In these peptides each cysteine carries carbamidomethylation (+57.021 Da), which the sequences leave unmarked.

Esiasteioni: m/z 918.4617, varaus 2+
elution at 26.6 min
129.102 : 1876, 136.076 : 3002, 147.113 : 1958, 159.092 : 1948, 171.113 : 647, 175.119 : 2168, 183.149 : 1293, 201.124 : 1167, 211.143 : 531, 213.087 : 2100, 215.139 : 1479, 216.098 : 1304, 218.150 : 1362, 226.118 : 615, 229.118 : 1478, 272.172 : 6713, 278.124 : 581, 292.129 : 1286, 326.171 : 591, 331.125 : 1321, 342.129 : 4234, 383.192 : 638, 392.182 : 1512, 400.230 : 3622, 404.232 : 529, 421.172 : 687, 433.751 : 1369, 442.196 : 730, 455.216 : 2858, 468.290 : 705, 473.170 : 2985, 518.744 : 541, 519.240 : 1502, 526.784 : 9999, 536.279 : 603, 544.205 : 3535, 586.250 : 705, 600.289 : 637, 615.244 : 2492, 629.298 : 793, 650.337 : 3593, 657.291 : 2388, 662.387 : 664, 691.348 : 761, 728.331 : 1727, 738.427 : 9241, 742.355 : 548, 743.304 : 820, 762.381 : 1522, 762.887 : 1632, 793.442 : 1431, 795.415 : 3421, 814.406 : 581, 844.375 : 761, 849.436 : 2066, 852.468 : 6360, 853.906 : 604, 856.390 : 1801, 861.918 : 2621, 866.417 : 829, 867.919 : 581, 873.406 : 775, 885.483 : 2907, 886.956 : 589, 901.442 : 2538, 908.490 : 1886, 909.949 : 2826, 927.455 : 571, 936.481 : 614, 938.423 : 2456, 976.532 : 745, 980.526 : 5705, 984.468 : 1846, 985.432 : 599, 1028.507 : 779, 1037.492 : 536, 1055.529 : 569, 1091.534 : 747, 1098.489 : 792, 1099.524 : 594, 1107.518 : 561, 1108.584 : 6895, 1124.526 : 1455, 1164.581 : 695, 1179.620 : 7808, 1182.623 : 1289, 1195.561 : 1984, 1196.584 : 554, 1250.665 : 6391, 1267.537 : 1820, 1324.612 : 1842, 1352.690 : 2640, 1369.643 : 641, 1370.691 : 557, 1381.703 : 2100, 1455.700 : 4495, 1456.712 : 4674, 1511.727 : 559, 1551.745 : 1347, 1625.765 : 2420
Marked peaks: 175.12 y1+ | 272.17 y2+ | 400.23 y3+ | 738.43 y6+ | 852.47 y7+ | 980.53 y8+ | 1108.58 y9+ | 1179.62 y10+ | 1250.67 y11+ | 1381.70 y12+ | 691.35 y12++ | 1625.77 y14+ | 861.92 y15++ | 211.14 b2+ | 326.17 b3+ | 455.22 b4+ | 586.25 b5+ | 657.29 b6+ | 728.33 b7+ | 856.39 b8+ | 1098.49 b10+ | 183.15 a2+ | 629.30 a6+ | 909.95 precursor-NH3++ | 213.09 internal-PD | 226.12 internal-QP | 342.13 internal-PDE | 473.17 internal-PDEM | 544.21 internal-PDEMA | 615.24 internal-PDEMAA
Leading candidate: IPDEMAAQQNPLQQPR, probability 90%
PTMs: none
Chemical formula: C77H126N24O26S
Calculated monoisotopic mass: 1834.8996 Da
Precursor mass error: +5.0 ppm
Explained intensity: 48%
Bond coverage: 13 of 15
Protein: Insulin-like growth factor 2 mRNA-binding protein 3 (IGF2BP3, O00425)
Protein positions: 154-169
Organism: Homo sapiens
Residues whose order the peaks leave open: P11-Q13

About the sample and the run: The analysed material came from Homo sapiens. Conditions of this sample: run type: fraction series; strain: Hep3B; material: cells; health: hepatocellular carcinoma; method: Q Exactive, data-dependent LC-MS/MS; fraction: fraction 2. Fragmentation mode: HCD.